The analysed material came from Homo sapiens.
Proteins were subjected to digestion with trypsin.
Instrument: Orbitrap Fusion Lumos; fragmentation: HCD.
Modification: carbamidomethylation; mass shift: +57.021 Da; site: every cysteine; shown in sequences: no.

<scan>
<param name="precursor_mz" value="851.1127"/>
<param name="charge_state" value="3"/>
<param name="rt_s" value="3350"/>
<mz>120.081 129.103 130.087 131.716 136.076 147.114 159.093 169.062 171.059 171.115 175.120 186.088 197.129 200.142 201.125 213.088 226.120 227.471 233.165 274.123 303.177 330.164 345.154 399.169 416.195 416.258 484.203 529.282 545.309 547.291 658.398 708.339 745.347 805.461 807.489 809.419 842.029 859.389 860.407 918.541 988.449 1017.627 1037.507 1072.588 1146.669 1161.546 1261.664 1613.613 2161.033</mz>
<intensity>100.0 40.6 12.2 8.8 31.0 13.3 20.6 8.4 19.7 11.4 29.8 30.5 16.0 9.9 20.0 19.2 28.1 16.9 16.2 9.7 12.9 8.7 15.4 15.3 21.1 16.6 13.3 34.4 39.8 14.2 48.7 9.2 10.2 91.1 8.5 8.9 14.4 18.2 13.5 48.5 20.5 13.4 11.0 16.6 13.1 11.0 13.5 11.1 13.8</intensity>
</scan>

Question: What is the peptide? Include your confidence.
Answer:
#1 ANFTLPDVGDFLDEVLFIELQR - high, 99%

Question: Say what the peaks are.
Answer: imm F = 120.081, y6 = 805.461, y5 = 658.398, y7 = 918.541, y4 = 545.309, b5-H2O = 529.282, b2 = 186.088, y1 = 175.120, b4-H2O = 416.195, int. PD = 213.088, y3 = 416.258, b5 = 547.291, y10 = 1261.664, y8 = 1017.627, y9 = 1146.669, y2 = 303.177, b2-NH3 = 169.062

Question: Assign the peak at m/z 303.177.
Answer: What appears at m/z 303.177 is y2, namely the last 2 residues (QR), charge 1+.

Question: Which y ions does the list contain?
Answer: y1, y2, y3, y4, y5, y6, y7, y8, y9 and y10.

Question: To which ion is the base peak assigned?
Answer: That's imm F at m/z 120.081, in other words the immonium ion of phenylalanine.